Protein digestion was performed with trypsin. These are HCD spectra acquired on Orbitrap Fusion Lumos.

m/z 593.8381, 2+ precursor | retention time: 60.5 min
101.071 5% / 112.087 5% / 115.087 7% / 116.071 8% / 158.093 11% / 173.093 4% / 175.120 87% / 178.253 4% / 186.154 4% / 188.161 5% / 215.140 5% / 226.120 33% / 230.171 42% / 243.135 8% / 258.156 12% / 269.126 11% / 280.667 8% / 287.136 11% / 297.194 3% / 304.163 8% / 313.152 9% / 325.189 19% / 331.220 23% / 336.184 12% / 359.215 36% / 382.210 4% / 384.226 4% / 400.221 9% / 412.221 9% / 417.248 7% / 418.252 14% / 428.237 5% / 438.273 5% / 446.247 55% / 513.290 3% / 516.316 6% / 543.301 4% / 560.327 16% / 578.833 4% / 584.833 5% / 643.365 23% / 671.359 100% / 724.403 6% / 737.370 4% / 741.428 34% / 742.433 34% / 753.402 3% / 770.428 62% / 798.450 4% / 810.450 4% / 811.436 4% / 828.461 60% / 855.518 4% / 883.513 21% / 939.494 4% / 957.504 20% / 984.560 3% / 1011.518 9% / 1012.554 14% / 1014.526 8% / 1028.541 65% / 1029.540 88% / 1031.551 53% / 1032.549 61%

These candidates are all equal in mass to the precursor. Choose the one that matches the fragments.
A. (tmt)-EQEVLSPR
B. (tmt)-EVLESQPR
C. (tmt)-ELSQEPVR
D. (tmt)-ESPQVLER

D; (tmt)-ESPQVLER. The number of matched b and y ions is 4 for A, 4 for B, 4 for C and 13 for D.

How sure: 99%
Peak labels:
ion	m/z
immonium Q	101.071
immonium R-NH3	112.087
y1-NH3	158.093
y1	175.120
int LE-CO	215.140
int PQ	226.120
cleaved tag	230.171
int LE	243.135
y2-NH3	287.136
y2	304.163
int SPQ	313.152
int PQV	325.189
a1	331.220
b1	359.215
y3-NH3	400.221
int SPQV	412.221
y3	417.248
a2	418.252
b2-H2O	428.237
int PQVL	438.273
b2	446.247
y4	516.316
b3	543.301
precursor-H2O++	584.833
a4	643.365
b4	671.359
y6-NH3	724.403
y6	741.428
a5	742.433
b5-NH3	753.402
b5	770.428
y7-H2O	810.450
y7-NH3	811.436
y7	828.461
a6	855.518
b6	883.513
a7	984.560
b7	1012.554